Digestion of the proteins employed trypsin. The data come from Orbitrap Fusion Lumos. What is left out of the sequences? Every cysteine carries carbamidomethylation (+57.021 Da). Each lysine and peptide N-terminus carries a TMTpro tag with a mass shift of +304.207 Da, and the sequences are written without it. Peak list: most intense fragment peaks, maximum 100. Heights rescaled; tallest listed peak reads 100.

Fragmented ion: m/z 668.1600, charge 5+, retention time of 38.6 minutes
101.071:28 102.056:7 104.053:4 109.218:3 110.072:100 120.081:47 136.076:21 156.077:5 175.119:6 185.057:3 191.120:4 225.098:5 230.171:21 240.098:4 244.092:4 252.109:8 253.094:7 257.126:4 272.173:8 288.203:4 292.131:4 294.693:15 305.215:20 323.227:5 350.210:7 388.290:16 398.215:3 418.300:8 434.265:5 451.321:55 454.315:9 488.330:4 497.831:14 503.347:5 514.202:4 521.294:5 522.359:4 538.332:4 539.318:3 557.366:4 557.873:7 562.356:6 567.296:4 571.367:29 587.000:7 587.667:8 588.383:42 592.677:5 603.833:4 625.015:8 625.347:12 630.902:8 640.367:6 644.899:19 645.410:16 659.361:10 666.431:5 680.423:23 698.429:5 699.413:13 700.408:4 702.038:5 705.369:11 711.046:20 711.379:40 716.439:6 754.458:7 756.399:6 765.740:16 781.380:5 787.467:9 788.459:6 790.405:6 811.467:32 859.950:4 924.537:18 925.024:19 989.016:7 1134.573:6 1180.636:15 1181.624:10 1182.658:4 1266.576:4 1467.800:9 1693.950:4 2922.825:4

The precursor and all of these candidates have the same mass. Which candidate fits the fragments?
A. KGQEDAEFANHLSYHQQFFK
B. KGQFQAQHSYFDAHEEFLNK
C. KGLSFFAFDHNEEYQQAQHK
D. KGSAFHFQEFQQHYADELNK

C, i.e. KGLSFFAFDHNEEYQQAQHK. b and y ions with a match: 1 for A, 2 for B, 15 for C and 2 for D.

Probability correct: 99%
Marked peaks:
101.071 → Q immonium
102.056 → E immonium
110.072 → H immonium
120.081 → F immonium
136.076 → Y immonium
225.098 → int DH-CO
244.092 → int NE
252.109 → int HN
253.094 → int DH
257.126 → int QQ
292.131 → int YQ
294.693 → y2++
305.215 → cleaved tag
350.210 → y3-NH3++
451.321 → y1
454.315 → b3++
497.831 → b4++
514.202 → int FDHN
562.356 → b5-H2O++
571.367 → b5++
587.000 → b10+++
588.383 → y2
603.833 → y7++
625.015 → b11+++
625.347 → b11+++ iso1
644.899 → b6++
680.423 → b7++
698.429 → y3-H2O
699.413 → y3-NH3
711.046 → b13+++
711.379 → b13+++ iso1
716.439 → y3
781.380 → y10-NH3++
787.467 → y4
811.467 → b9++